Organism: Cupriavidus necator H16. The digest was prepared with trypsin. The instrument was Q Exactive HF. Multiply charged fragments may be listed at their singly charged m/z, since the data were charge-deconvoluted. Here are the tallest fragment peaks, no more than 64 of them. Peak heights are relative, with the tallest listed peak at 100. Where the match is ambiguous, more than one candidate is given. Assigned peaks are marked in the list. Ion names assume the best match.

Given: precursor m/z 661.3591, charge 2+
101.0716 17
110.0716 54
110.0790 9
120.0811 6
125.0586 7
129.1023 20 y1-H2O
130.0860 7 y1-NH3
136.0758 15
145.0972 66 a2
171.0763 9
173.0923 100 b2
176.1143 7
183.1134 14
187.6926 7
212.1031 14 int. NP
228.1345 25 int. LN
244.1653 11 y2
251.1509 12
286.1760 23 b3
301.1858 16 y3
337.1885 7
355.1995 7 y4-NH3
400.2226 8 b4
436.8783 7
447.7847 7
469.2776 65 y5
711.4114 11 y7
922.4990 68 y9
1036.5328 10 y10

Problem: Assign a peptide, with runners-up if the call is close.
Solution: TALNPNLEPAGPK
Probability: 99%
Close rivals: none found

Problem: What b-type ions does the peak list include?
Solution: b2, b3 and b4.

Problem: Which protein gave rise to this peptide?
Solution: tRNA uridine(34) hydroxylase (trhO, Q0KD76), residues 233 to 245.